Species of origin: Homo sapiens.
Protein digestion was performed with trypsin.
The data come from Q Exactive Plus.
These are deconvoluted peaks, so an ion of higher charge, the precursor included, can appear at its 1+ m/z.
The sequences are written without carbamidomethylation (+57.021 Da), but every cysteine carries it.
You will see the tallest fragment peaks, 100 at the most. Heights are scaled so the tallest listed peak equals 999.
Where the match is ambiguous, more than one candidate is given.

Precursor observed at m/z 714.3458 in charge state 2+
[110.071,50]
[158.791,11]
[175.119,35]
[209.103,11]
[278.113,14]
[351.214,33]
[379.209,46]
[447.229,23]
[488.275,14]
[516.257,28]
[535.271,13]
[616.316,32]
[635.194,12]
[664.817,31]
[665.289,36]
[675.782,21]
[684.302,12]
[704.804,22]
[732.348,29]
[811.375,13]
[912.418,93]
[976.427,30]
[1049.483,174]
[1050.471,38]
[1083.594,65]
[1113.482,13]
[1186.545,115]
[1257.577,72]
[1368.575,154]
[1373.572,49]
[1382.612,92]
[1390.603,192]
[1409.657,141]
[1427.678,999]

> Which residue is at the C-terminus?
Residue: arginine (R).

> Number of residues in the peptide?
Residue count: 12.

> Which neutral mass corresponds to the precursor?
In daltons, 1426.677, from (m/z − 1.00728) × 2.

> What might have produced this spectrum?
AVAHHTDCTFIR
Chance of being right: 99%

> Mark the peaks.
1427.678 -> precursor | 1049.483 -> y8 | 1186.545 -> y9 | 912.418 -> y7 | 1257.577 -> y10 | 110.071 -> imm. H | 379.209 -> b4 | 175.119 -> y1 | 351.214 -> a4 | 732.348 -> b7 | 811.375 -> y6

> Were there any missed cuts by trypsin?
Zero.